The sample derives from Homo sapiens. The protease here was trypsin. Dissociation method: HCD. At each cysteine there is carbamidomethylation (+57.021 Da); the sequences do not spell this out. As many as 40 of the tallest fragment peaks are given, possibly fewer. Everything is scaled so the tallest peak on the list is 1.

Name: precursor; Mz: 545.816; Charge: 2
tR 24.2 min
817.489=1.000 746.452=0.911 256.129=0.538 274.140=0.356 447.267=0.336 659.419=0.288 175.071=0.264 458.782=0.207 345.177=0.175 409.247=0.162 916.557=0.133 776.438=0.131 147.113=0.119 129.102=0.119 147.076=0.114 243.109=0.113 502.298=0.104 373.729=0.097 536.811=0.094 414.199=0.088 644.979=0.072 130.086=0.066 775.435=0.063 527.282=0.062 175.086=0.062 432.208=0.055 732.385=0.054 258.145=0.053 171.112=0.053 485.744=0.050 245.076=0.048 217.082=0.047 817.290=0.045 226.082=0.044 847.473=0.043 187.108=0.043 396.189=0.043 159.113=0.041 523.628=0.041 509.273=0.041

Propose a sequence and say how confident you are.
SSVASLVGRSK
P(correct): 99%

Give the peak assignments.
129.102 is y1-H2O; 130.086 is y1-NH3; 147.076 is a2; 147.113 is y1; 159.113 is SV-CO internal; 171.112 is VA internal; 175.071 is b2; 187.108 is SV internal; 256.129 is b3-H2O; 258.145 is SVA internal; 274.140 is b3; 345.177 is b4; 373.729 is y7++; 409.247 is y8++; 414.199 is b5-H2O; 432.208 is b5; 447.267 is y4; 458.782 is y9++; 502.298 is y10++; 527.282 is b6-H2O; 536.811 is precursor-H2O++; 659.419 is y6; 746.452 is y7; 817.489 is y8; 916.557 is y9